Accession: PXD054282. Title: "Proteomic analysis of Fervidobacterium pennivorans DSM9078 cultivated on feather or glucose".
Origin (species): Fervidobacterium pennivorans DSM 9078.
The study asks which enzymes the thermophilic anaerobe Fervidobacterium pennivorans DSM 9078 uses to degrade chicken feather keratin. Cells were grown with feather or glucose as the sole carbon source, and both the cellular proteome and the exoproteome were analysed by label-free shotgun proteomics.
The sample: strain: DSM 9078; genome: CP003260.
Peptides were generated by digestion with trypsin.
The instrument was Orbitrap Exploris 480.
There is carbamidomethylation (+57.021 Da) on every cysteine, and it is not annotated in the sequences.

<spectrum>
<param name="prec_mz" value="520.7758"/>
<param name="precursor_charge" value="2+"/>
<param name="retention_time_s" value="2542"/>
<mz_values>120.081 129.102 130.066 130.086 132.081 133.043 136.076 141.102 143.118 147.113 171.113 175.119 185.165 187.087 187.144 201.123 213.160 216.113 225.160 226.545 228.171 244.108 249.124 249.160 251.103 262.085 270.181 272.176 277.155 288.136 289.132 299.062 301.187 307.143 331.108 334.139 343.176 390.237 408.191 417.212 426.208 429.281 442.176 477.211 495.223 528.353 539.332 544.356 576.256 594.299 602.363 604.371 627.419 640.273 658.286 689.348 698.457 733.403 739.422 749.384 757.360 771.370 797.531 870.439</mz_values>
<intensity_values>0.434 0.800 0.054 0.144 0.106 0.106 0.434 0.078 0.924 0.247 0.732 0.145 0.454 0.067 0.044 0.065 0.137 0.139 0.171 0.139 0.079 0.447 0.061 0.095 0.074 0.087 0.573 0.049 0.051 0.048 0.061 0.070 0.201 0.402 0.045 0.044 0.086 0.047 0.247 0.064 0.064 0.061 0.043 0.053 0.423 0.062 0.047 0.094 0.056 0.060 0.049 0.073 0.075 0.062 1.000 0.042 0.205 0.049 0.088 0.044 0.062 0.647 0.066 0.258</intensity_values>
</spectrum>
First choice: GLVIYSTCK (confidence 0.99)
Modified residues: only the fixed ones
Molecular formula: C46H77N11O14S
Calculated monoisotopic mass: 1039.5372 Da
Intensity explained: 67%
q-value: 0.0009
Species: Fervidobacterium pennivorans
Measured neutral mass: 1039.537 Da
Residues the ladder does not order: G1-L2
Peaks accounted for: y1-H2O (129.102) | y1-NH3 (130.086) | immonium C(cam) (133.043) | immonium Y (136.076) | a2 (143.118) | y1 (147.113) | b2 (171.113) | LV-CO internal (185.165) | LV internal (213.160) | IY-CO internal (249.160) | YS internal (251.103) | TC internal (262.085) | b3 (270.181) | IY internal (277.155) | y2-H2O (289.132) | y2 (307.143) | y3 (408.191) | y4-H2O (477.211) | y4 (495.223) | y5-H2O (640.273) | y5 (658.286) | y6 (771.370) | y7 (870.439)
Likely also present: RPGDPAYLIADNEK/3 at m/z 520.27, with b4 (426.208) | b6 (594.299) | y6 (689.348) | b7 (757.360)